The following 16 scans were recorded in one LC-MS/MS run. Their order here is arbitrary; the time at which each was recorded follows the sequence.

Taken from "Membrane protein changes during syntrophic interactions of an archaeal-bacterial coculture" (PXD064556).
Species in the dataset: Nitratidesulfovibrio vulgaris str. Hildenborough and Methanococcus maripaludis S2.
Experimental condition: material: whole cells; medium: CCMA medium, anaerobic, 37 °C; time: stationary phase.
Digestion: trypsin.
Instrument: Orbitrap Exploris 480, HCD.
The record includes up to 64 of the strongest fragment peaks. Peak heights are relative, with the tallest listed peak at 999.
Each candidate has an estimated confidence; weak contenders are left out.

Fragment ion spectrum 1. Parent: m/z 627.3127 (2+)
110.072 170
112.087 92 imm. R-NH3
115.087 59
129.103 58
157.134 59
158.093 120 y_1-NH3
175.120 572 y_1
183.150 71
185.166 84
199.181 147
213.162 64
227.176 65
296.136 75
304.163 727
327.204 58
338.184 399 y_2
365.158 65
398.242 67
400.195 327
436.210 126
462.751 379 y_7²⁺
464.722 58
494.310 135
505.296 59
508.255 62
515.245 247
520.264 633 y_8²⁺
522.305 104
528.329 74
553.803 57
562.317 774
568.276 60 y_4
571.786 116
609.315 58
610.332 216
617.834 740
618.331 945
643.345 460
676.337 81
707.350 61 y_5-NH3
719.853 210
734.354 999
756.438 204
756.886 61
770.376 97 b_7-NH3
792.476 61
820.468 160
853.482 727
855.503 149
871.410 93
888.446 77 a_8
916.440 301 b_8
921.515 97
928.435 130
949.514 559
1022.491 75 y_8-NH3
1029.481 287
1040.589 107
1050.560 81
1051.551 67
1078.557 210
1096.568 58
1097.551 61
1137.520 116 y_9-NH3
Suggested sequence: VDDSLRTEYR
Match confidence: 99%
Looks chimeric with: ENRPIPIEER, 2+, precursor 626.84. Ions: y_2 304.16, b_3 400.20, b_5 610.33, y_5 643.35, b_7 820.47, y_7 853.48, b_8 949.51, b_9 1078.56
Eluted at 13.1 min

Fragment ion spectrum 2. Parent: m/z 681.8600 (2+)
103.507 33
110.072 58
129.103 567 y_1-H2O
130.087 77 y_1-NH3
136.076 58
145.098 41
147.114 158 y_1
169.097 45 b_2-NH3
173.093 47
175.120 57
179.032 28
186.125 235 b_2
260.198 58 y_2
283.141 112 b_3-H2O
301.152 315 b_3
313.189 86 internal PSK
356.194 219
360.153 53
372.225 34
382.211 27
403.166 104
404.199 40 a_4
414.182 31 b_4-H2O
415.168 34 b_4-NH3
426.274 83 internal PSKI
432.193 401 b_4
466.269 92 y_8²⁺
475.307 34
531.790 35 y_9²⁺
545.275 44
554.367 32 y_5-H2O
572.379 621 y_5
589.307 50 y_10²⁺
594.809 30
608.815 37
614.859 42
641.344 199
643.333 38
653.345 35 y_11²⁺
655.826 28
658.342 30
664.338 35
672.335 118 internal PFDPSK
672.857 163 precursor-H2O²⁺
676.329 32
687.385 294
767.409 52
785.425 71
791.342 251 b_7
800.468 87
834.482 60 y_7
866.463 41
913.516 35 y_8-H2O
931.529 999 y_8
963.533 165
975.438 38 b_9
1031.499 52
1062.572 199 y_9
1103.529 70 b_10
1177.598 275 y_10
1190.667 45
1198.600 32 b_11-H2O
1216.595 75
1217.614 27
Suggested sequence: GKDMPFDPSKIK
Match confidence: 99%
Eluted at 19.2 min

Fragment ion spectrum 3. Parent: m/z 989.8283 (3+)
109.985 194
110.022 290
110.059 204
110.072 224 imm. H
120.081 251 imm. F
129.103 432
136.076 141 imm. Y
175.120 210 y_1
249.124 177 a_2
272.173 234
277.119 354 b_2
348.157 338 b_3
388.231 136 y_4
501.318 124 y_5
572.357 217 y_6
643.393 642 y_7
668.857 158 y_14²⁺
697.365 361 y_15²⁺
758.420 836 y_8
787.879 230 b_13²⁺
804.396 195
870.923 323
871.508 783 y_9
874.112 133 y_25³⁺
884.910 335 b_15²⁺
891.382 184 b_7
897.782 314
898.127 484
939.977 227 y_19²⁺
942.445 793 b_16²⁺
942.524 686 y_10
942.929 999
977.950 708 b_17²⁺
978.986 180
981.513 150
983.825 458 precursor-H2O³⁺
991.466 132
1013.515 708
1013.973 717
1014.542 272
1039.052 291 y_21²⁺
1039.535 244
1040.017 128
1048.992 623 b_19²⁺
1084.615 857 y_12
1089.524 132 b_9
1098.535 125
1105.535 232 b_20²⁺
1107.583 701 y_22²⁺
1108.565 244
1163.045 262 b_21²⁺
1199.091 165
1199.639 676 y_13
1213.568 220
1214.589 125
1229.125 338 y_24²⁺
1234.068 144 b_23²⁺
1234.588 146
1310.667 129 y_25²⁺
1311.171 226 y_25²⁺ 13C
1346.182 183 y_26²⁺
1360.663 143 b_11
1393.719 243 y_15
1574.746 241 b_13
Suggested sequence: FEAYGWHVVRDVDGHDAAALDAALAAAR
Match confidence: 99%
Eluted at 35.0 min

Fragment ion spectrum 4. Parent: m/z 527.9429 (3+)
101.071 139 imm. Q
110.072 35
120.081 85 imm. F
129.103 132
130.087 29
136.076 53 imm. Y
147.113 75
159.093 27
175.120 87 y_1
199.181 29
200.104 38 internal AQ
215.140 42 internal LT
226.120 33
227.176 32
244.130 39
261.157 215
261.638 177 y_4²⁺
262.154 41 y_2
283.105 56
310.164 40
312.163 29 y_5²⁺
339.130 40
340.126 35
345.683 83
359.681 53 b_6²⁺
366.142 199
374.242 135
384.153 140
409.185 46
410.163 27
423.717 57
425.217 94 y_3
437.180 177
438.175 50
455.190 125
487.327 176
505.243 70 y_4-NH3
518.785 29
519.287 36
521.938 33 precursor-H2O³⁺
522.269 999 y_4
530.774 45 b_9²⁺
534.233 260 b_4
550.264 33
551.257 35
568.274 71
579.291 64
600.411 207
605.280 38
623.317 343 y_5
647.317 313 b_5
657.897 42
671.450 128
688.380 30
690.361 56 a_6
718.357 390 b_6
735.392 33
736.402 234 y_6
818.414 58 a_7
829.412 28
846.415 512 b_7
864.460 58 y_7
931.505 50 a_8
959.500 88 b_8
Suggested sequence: FRDDIAQLTPYSR
Match confidence: 99%
Eluted at 25.9 min

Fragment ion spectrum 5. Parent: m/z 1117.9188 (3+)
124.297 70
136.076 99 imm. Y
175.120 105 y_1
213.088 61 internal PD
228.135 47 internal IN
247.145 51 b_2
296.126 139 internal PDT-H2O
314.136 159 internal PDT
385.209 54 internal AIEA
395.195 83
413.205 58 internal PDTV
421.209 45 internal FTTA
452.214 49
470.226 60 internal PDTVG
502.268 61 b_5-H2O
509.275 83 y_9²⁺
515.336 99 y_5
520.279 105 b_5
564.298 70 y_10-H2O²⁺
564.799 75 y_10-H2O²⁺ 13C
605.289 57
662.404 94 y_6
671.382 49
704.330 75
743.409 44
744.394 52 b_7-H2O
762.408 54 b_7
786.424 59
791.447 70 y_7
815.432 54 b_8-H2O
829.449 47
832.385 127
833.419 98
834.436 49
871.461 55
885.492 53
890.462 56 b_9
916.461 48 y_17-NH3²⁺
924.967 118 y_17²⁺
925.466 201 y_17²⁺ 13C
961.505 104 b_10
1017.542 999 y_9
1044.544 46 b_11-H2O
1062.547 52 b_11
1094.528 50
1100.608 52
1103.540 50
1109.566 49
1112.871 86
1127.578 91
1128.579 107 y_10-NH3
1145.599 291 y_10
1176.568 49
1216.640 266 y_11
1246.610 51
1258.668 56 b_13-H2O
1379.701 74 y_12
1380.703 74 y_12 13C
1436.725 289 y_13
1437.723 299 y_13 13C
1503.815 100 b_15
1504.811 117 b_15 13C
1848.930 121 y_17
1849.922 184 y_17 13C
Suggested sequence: VFTTAIEAGATTINIPDTVGYAQPEEFGALVR
Match confidence: 99%
Eluted at 45.1 min

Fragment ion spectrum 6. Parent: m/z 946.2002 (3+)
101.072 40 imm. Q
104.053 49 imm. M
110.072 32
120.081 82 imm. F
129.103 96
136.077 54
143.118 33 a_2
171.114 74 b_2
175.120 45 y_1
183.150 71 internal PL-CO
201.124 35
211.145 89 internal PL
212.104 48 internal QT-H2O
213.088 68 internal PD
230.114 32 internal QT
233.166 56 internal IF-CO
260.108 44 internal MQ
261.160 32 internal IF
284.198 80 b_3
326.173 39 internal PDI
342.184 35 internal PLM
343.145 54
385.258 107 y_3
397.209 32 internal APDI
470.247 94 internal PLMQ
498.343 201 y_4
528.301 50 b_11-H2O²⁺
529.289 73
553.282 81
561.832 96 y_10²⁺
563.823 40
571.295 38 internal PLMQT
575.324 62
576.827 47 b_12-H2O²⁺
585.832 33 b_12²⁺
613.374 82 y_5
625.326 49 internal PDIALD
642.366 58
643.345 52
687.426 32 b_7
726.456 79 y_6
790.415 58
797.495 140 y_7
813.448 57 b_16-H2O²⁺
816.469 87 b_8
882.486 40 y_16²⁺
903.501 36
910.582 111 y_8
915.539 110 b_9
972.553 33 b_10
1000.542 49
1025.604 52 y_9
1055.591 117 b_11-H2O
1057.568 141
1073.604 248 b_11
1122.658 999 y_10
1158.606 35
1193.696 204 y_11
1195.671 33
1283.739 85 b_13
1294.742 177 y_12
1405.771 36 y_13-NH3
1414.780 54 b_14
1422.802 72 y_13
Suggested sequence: VAIFGKAEVGTPLMQTAPDIALDLPLR
Match confidence: 99%
Eluted at 43.9 min

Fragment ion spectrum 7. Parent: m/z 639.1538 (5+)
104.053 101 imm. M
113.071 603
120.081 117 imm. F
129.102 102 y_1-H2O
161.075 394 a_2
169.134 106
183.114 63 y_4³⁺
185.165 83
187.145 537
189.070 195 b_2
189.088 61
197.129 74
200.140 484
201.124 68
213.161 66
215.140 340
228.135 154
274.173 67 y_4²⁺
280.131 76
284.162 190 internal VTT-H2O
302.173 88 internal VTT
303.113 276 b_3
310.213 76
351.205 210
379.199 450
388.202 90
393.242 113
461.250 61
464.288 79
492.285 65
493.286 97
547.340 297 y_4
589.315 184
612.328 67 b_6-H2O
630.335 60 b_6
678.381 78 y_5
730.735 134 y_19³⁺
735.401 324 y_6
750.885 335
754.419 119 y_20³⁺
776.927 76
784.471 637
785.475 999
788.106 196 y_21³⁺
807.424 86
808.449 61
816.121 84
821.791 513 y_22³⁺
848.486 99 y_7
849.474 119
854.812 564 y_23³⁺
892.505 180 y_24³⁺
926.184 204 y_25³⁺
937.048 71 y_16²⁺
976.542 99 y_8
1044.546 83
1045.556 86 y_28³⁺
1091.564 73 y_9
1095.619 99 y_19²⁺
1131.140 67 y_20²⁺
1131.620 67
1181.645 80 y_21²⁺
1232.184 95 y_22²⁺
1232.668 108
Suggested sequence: GMNITIVTTATTDKEGKLLLDQLGMPFRK
Match confidence: 99%
Eluted at 40.1 min

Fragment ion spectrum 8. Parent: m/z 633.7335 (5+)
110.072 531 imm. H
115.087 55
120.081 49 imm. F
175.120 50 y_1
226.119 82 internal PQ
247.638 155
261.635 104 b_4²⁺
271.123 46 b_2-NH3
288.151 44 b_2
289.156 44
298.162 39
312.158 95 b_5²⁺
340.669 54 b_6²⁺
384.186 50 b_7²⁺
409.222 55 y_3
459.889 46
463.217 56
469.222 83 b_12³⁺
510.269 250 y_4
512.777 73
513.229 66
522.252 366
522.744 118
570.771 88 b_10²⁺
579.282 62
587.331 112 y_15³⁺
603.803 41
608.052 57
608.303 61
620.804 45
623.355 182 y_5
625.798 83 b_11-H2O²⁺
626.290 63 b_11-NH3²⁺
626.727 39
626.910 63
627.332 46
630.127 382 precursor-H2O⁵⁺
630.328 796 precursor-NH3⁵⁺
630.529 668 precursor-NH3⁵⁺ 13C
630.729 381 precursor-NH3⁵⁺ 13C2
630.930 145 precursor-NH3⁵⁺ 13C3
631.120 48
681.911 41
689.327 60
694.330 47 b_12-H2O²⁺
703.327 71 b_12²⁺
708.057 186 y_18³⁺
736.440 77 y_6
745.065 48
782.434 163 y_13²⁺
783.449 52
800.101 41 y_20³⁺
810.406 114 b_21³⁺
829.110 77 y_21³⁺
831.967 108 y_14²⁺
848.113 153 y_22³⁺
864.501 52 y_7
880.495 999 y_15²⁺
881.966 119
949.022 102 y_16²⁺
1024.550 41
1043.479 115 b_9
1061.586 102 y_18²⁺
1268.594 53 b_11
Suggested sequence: MRPHTGSFEPQHPVSDRELVQILTAYR
Match confidence: 99%
Eluted at 31.2 min

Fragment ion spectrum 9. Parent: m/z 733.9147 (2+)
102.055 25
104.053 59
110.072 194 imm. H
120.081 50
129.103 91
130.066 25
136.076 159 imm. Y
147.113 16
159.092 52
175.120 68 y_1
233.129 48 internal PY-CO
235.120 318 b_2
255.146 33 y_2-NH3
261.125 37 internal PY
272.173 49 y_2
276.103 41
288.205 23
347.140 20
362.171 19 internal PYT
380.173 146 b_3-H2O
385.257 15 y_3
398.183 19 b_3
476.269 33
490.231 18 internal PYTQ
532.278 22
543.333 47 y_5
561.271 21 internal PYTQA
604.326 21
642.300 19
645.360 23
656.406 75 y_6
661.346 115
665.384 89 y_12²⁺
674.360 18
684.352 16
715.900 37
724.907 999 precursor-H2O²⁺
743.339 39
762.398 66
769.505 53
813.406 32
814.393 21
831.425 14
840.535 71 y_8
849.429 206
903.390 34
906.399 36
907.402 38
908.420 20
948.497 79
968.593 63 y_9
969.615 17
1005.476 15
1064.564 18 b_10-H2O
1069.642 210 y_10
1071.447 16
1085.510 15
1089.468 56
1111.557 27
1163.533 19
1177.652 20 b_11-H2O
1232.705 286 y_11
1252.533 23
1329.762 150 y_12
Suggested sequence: HPYTQALLSAIPR
Match confidence: 99%
Looks chimeric with: SGMAPDKESWYVSTGQGMLR, 3+, precursor 734.01. Ions: b_3 276.10, y_2 288.21, b_4 347.14, y_4 476.27, y_5 604.33, y_6 661.35, y_7 762.40, y_8 849.43, b_9 903.39, y_9 948.50, b_10 1089.47, y_10 1111.56, b_11 1252.53
Eluted at 28.8 min

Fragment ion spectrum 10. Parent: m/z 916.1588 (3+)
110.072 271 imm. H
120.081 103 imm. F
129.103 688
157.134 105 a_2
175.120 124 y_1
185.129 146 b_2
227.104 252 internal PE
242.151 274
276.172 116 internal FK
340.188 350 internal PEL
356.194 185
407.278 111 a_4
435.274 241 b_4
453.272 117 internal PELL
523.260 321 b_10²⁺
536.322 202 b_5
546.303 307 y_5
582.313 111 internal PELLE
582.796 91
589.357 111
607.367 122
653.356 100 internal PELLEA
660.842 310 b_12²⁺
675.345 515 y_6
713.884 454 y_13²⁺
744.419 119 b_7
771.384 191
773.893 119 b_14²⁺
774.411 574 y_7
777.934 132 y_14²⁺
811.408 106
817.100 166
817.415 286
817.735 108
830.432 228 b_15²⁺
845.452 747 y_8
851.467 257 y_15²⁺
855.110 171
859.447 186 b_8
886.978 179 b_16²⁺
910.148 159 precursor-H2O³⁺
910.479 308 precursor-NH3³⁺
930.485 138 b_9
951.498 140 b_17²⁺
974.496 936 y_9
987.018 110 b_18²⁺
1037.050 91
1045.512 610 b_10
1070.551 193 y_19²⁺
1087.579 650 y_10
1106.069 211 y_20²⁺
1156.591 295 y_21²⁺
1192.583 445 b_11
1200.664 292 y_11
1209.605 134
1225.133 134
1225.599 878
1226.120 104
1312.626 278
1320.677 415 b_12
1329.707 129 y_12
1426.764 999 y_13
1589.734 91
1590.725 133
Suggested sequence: ALIHTAHDADFKPELLEAVESVNAR
Match confidence: 90%
Looks chimeric with: LQNYSPEEVGFFSSAR, 2+, precursor 915.94. Ions: b_2 242.15, b_3 356.19, y_7 771.38, y_11 1225.60, y_12 1312.63, y_14 1589.73
Eluted at 32.2 min

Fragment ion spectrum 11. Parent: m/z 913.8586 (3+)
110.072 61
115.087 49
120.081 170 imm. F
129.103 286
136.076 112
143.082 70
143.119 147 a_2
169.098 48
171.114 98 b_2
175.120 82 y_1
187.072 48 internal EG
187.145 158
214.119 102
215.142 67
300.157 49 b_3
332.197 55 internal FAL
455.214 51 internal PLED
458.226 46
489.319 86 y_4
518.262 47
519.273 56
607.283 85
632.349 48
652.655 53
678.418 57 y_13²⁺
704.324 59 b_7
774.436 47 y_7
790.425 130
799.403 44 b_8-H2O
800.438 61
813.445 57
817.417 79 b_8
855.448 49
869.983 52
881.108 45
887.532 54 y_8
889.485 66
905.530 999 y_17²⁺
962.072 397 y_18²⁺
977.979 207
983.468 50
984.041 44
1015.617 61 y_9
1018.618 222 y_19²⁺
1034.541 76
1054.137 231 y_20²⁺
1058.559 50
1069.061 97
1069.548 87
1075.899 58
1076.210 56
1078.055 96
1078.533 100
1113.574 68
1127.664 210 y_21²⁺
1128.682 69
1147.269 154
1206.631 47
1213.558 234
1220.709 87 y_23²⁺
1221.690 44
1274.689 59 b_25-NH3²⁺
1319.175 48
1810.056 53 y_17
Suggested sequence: GLEGEFALLPLEDGGLLKLVADKVSR
Match confidence: 99%
Eluted at 50.4 min

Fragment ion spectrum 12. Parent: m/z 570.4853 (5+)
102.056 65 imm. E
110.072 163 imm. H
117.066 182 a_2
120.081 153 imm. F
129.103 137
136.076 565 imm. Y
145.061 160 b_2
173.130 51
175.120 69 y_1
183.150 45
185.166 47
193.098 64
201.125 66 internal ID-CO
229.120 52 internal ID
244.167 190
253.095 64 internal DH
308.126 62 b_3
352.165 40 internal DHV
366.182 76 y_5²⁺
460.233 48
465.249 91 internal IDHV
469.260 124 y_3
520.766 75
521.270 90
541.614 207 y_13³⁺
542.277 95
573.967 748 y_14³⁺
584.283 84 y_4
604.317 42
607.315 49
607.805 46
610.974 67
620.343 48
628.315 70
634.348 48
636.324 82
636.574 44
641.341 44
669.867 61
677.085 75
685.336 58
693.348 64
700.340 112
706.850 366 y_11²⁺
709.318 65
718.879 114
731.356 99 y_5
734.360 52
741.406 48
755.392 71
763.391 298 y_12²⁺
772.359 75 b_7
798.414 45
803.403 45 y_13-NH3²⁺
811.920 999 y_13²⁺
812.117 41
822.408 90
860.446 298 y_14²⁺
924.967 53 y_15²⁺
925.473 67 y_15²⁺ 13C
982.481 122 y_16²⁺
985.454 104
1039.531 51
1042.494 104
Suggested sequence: SGYIDHVIDEPPLGARPYHFDFFR
Match confidence: 99%
Eluted at 35.3 min

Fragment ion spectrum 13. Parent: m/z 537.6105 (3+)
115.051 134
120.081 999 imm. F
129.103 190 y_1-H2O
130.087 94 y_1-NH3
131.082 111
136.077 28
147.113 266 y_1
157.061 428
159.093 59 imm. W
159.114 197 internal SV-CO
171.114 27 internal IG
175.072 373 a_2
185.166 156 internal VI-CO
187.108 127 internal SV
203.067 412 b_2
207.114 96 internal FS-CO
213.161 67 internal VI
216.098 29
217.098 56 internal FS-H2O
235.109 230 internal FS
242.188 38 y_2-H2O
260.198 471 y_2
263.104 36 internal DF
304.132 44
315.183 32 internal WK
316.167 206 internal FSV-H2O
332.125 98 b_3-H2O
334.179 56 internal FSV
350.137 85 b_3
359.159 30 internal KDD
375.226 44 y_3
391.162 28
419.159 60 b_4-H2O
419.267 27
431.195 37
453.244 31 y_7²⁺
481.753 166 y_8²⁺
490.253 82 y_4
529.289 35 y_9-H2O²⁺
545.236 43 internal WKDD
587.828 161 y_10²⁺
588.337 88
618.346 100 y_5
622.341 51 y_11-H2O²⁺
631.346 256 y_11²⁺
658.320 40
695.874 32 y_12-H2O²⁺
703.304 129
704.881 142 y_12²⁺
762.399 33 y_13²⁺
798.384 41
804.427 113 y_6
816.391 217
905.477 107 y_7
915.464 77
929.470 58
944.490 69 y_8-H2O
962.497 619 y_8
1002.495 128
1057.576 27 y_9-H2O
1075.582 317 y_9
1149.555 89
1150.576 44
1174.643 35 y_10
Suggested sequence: SDFSVIGTWKDDIK
Match confidence: 99%
Eluted at 31.9 min

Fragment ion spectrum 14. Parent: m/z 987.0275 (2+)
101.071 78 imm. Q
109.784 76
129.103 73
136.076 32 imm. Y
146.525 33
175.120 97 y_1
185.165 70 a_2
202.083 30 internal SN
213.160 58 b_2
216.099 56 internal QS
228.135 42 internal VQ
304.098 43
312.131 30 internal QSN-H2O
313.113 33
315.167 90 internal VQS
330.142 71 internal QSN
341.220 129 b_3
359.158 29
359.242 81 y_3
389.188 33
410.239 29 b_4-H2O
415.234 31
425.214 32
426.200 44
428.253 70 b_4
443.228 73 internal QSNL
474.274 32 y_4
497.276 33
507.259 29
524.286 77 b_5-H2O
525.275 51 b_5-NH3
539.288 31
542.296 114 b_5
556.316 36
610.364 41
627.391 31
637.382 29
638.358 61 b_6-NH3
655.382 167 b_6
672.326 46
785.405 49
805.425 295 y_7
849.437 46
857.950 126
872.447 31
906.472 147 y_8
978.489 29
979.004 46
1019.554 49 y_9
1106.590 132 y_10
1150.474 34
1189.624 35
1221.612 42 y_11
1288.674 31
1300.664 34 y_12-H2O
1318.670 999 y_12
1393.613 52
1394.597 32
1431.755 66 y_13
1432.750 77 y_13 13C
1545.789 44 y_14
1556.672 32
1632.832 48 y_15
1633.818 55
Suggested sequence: IVQSNLPDSLTPYADIAR
Match confidence: 99%
Eluted at 32.9 min

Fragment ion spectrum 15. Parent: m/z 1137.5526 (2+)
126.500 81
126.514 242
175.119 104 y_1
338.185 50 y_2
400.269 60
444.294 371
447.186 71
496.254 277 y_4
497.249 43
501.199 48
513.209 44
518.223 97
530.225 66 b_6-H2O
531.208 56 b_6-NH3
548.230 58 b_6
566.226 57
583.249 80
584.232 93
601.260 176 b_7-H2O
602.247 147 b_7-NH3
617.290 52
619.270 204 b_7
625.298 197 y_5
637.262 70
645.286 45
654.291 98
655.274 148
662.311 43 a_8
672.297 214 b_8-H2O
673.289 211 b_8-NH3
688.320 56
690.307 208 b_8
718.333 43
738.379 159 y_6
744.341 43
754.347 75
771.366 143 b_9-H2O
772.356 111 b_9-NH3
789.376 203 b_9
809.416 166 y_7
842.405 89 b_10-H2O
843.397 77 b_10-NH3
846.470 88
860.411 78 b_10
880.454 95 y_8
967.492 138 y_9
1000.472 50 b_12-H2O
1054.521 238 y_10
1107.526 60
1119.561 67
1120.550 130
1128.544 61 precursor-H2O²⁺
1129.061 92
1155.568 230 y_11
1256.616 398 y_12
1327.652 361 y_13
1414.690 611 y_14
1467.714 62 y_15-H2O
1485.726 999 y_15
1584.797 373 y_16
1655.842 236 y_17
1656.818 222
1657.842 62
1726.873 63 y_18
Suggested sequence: TASSSNAAVASATTSSAALEGTYR
Match confidence: 99%
Eluted at 24.0 min

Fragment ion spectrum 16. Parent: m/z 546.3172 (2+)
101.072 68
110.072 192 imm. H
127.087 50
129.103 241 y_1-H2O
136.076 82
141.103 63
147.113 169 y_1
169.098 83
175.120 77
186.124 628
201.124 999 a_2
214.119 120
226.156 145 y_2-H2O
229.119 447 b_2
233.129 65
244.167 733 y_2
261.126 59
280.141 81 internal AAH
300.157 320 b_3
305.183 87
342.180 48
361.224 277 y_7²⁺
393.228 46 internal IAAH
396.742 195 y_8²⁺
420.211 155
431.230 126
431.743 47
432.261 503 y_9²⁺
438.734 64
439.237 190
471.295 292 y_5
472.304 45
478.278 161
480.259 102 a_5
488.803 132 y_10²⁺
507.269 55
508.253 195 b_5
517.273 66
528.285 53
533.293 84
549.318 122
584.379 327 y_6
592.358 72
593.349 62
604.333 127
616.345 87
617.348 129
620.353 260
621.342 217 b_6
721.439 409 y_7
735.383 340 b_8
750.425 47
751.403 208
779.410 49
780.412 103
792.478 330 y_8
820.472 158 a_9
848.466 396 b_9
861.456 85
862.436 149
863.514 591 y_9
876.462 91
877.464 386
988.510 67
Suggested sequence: DIAAHLGGLPK
Match confidence: 99%
Looks chimeric with: NVPYVLNDR, 2+, precursor 545.29. Ions: y_1 175.12, b_2 214.12, y_4 517.27, y_5 616.35, y_6 779.41, y_7 876.46
Eluted at 22.4 min